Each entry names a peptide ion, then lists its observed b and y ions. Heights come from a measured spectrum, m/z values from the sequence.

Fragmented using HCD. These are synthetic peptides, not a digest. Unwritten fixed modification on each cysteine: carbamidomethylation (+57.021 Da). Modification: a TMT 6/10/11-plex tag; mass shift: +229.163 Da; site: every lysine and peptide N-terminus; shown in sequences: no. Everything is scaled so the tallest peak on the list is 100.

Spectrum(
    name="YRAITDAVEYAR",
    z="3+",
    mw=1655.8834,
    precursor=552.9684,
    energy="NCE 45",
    MZ=np.array([175.119,246.156,275.171,310.690,367.232,393.234,409.219,417.755,475.269,510.787,538.262,549.335,560.322,620.372,624.843,637.330,708.367,823.394,834.503,924.442,949.530,1020.568,1037.526,1108.563,1119.636,1248.679]),
    I=np.array([73,10,25,3,2,11,25,4,100,29,21,3,14,2,10,13,33,11,2,14,24,11,4,6,3,3]),
    ann=["y1","y2","b2(2+)","b3(2+)","b4(2+)","b1","y3","b5(2+)","b6(2+)","b7(2+)","y4","b2","b8(2+)","b3","b9(2+)","y5","y6","y7","b5","y8","b6","b7","y9","y10","b8","b9"]
)

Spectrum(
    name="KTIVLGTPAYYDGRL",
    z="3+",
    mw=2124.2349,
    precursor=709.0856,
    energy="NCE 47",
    MZ=np.array([132.102,288.203,294.218,344.742,345.224,401.284,450.818,460.251,507.360,535.871,586.394,587.428,623.315,688.476,786.378,801.560,857.415,900.628,954.468,1013.712,1070.734,1112.537]),
    I=np.array([2,4,31,100,82,87,45,6,15,14,6,18,4,14,5,9,5,7,4,2,1,2]),
    ann=["y1","y2","b1(2+)","b2(2+)","y3","b3(2+)","b4(2+)","y4","b5(2+)","b6(2+)","b7(2+)","b1","y5","b2","y6","b3","y7","b4","y8","b5","b6","y10"]
)

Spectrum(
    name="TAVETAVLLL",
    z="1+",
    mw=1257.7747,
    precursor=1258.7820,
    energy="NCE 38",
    MZ=np.array([245.186,331.218,402.255,501.323,630.366,731.414,802.451,901.519,1014.603]),
    I=np.array([3,49,100,64,74,84,85,35,6]),
    ann=["y2","b1","b2","b3","b4","b5","b6","b7","b8"]
)

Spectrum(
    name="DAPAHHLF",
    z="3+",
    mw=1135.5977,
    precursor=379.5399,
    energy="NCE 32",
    MZ=np.array([166.086,279.170,345.197,361.195,416.234,429.725,513.287,553.288,584.324,624.325,721.378]),
    I=np.array([21,3,46,9,100,8,6,5,42,3,58]),
    ann=["y1","y2","b1","b5(2+)","b2","b6(2+)","b3","y4","b4","y5","y6"]
)

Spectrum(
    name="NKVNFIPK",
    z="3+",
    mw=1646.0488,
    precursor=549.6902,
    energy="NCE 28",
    MZ=np.array([237.168,344.213,351.239,376.276,400.773,457.795,473.328,531.329,586.413,587.871,652.429,733.481,847.524,1174.735]),
    I=np.array([5,2,6,3,12,18,68,51,6,100,3,5,3,2]),
    ann=["y2(2+)","b1","b2(2+)","y1","b3(2+)","b4(2+)","y2","b5(2+)","y3","b6(2+)","y7(2+)","y4","y5","b6"]
)

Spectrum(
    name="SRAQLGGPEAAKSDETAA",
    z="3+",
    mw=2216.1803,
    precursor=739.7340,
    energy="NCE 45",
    MZ=np.array([161.092,237.155,272.674,317.202,336.703,393.245,421.756,450.267,473.303,498.793,544.340,563.314,598.833,634.351,672.399,785.483,812.980,842.505,899.526,914.010,950.499,1021.536,1092.573,1125.621,1196.658,1267.696]),
    I=np.array([21,21,11,13,24,8,22,38,13,22,35,100,43,18,20,8,3,16,29,15,9,7,6,24,11,16]),
    ann=["y2","b2(2+)","b3(2+)","b1","b4(2+)","b5(2+)","b6(2+)","b7(2+)","b2","b8(2+)","b3","b9(2+)","b10(2+)","b11(2+)","b4","b5","b12(2+)","b6","b7","b14(2+)","y7","y8","y9","b9","b10","b11"]
)

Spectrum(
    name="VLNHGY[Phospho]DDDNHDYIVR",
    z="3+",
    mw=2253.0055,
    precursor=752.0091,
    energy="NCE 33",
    MZ=np.array([175.119,274.187,329.239,347.216,375.727,387.271,401.714,442.323,458.735,497.241,516.249,550.335,554.755,556.366,573.762,612.268,631.276,665.362,669.782,693.424,726.803,750.446,781.301,795.333,802.421,849.831,852.846,906.852,916.464,934.378,963.394,990.920,1031.490,1040.454,1108.503,1146.517,1223.530,1261.544,1338.557,1504.574,1561.595]),
    I=np.array([88,29,27,48,67,40,34,24,36,63,31,100,57,94,43,46,14,64,58,50,33,13,52,22,37,22,62,7,36,28,9,15,26,21,20,24,9,22,14,5,12]),
    ann=["y1","y2","b1","b4(2+)","b5(2+)","y3","y6(2+)","b2","y7(2+)","b6(2+)","y8(2+)","y4","b7(2+)","b3","y9(2+)","b8(2+)","y10(2+)","y5","b9(2+)","b4","b10(2+)","b5","y12(2+)","b11(2+)","y6","y13(2+)","b12(2+)","y14(2+)","y7","b13(2+)","y15(2+)","b14(2+)","y8","b15(2+)","b7","y9","b8","y10","b9","y11","y12"]
)

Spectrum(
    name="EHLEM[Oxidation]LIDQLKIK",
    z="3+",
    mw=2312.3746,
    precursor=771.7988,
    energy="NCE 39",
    MZ=np.array([305.182,359.213,369.703,376.276,423.812,443.221,480.355,489.360,496.272,499.763,544.384,556.305,601.897,609.356,613.818,658.439,714.981,738.398,788.499,846.618,853.020,885.434,909.562,913.018,959.702,969.560,978.092,998.518,1087.760,1202.787,1226.629,1315.871]),
    I=np.array([2,39,7,43,11,22,12,26,35,8,100,2,15,20,4,13,12,22,3,16,5,3,4,6,7,5,4,3,6,8,5,3]),
    ann=["b3(2+)","b1","b4(2+)","y1","y3(2+)","b5(2+)","y4(2+)","y2","b2","b6(2+)","y5(2+)","b7(2+)","y6(2+)","b3","b8(2+)","y7(2+)","y8(2+)","b4","y9(2+)","y3","y10(2+)","b5","y11(2+)","b11(2+)","y4","b12(2+)","y12(2+)","b6","y5","y6","b8","y7"]
)